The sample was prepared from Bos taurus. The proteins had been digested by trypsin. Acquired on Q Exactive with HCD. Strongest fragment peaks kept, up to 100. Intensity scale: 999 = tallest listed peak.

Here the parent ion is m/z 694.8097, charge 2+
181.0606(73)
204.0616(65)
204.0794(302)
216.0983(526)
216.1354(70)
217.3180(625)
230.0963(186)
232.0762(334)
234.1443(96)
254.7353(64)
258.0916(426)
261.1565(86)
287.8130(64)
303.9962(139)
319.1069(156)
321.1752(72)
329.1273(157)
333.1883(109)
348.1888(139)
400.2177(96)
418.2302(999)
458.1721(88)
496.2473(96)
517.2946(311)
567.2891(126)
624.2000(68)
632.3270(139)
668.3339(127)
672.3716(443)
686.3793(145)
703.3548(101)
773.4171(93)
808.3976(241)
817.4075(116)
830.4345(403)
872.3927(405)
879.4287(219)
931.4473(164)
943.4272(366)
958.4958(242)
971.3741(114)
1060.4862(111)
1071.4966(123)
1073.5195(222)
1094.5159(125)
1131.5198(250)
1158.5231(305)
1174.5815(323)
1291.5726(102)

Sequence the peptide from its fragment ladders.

A neutral mass of 1387.605 Da follows from the precursor at m/z 694.8097 with charge 2+.

The y ladder begins at 19.018 (water plus a proton) and is read from the C-terminus:
y2 234.1443: +215.1265 = a gap, perhaps K + S
y3 321.1752: +87.0309 = S
y4 418.2302: +97.0550 = P
y5 517.2946: +99.0644 = V
y6 632.3270: +115.0324 = D
y7 703.3548: +71.0278 = A
y8 817.4075: +114.0527 = N
y9 931.4473: +114.0398 = N
y10 1060.4862: +129.0389 = E
y11 1131.5198: +71.0336 = A
Difference between MH+ and the last y ion: 257.09 = a gap, perhaps C(+57.02) + P, or E + Q

b ladder, starting at 1.007 for a proton, read from the N-terminus:
b2 258.0916: +257.0843 = a gap, perhaps C(+57.02) + P, or E + Q
b3 329.1273: +71.0357 = A
b4 458.1721: +129.0448 = E
b? 971.3741: +513.2020 = a gap (residues unknown)

Putting the steps together: [257.0843]AENNADVPS[215.1265]. This is not a full sequence.

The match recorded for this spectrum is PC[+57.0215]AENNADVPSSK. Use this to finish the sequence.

The gap of 257.0843 is PC[+57.0215], calculated 257.083.
The gap of 215.1265 is SK, calculated 215.127.
The whole peptide comes to 1387.604 Da, against 1387.605 measured.

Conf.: almost certain
Ions assigned:
216.14  y2-H2O
230.10  a2
234.14  y2
258.09  b2
321.18  y3
329.13  b3
400.22  y4-H2O
418.23  y4
458.17  b4
517.29  y5
632.33  y6
703.35  y7
817.41  y8
931.45  y9
971.37  b9
1060.49  y10
1131.52  y11
1291.57  y12